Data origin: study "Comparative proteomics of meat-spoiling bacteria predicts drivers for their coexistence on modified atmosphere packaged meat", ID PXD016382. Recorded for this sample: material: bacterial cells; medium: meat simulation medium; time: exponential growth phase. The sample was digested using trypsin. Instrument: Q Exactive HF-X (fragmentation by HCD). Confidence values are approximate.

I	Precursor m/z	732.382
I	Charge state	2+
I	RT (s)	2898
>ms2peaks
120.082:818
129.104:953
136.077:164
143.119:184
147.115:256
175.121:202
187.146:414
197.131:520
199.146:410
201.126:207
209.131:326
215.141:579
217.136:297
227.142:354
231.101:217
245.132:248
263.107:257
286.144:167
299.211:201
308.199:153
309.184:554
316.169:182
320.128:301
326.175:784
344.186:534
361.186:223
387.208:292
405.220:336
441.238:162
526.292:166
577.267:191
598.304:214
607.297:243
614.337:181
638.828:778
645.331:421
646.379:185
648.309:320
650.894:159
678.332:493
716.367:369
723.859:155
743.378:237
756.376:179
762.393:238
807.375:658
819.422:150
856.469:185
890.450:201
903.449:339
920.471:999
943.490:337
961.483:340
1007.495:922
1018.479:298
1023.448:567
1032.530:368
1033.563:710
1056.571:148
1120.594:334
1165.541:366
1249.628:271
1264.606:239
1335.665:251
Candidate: ITELSLEAVM(+15.99)GER
Assignment confidence: firm
PTMs: oxidation on M10
Monoisotopic mass: 1462.7337 Da
Bonds covered: 8 of 12
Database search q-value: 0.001
Observed mass: 1462.749 Da
Residues whose order the peaks leave open: I1-T2, S5-L6, V9-M10, G11-E12
Peak annotations: {"y1": 175.12, "y3": 361.19, "y5": 607.30, "y6": 678.33, "y7": 807.38, "y9": 1007.50, "y11": 1249.63, "b2": 215.14, "b3": 344.19, "y6-CH4SO": 614.34, "y7-CH4SO": 743.38, "y9-CH4SO": 943.49, "b2-H2O": 197.13, "b3-H2O": 326.18, "b5-H2O": 526.29, "a2": 187.15}